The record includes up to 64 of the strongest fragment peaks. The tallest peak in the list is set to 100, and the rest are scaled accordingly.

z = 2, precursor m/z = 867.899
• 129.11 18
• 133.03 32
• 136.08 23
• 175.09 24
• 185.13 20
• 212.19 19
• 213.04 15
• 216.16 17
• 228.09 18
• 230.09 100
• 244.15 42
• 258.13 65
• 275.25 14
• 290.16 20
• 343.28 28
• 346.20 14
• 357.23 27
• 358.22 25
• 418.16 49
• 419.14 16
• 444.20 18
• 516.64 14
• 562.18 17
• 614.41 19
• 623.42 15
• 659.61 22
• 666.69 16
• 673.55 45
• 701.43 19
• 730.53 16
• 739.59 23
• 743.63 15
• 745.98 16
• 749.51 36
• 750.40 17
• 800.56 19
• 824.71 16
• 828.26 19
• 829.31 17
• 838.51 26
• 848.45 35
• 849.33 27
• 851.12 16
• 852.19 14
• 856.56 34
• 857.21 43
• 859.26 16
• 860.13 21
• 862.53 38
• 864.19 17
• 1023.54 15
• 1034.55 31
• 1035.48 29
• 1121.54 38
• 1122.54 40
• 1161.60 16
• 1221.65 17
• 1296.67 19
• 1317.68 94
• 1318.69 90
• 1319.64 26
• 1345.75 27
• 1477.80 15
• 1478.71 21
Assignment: (cam)-SLC(cam)PVSWVSAWDDR
Match confidence: 70%
Labelled peaks:
• 129.11 18 <unknown>
• 133.03 32 <unknown>
• 136.08 23 <unknown>
• 175.09 24 <y1>
• 185.13 20 <unknown>
• 212.19 19 <unknown>
• 213.04 15 <unknown>
• 216.16 17 <unknown>
• 228.09 18 <unknown>
• 230.09 100 <a2>
• 244.15 42 <unknown>
• 258.13 65 <b2>
• 275.25 14 <unknown>
• 290.16 20 <y2>
• 343.28 28 <unknown>
• 346.20 14 <unknown>
• 357.23 27 <unknown>
• 358.22 25 <unknown>
• 418.16 49 <b3>
• 419.14 16 <b3 M+1>
• 444.20 18 <unknown>
• 516.64 14 <unknown>
• 562.18 17 <unknown>
• 614.41 19 <b5>
• 623.42 15 <unknown>
• 659.61 22 <y11++>
• 666.69 16 <unknown>
• 673.55 45 <unknown>
• 701.43 19 <b6>
• 730.53 16 <unknown>
• 739.59 23 <y12++>
• 743.63 15 <unknown>
• 745.98 16 <unknown>
• 749.51 36 <y6>
• 750.40 17 <y6 M+1>
• 800.56 19 <unknown>
• 824.71 16 <unknown>
• 828.26 19 <unknown>
• 829.31 17 <unknown>
• 838.51 26 <unknown>
• 848.45 35 <y7>
• 849.33 27 <unknown>
• 851.12 16 <unknown>
• 852.19 14 <unknown>
• 856.56 34 <unknown>
• 857.21 43 <unknown>
• 859.26 16 <precursor-H2O++>
• 860.13 21 <unknown>
• 862.53 38 <unknown>
• 864.19 17 <unknown>
• 1023.54 15 <unknown>
• 1034.55 31 <y8>
• 1035.48 29 <unknown>
• 1121.54 38 <y9>
• 1122.54 40 <unknown>
• 1161.60 16 <unknown>
• 1221.65 17 <unknown>
• 1296.67 19 <unknown>
• 1317.68 94 <y11>
• 1318.69 90 <y11 M+1>
• 1319.64 26 <unknown>
• 1345.75 27 <unknown>
• 1477.80 15 <y12>
• 1478.71 21 <unknown>

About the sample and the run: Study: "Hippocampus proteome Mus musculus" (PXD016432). The sample is from Mus musculus. Proteins were digested with trypsin. Spectra were acquired by HCD fragmentation; the instrument was Orbitrap Fusion ETD. Fragments were measured at unit resolution, so match them within 0.5 m/z.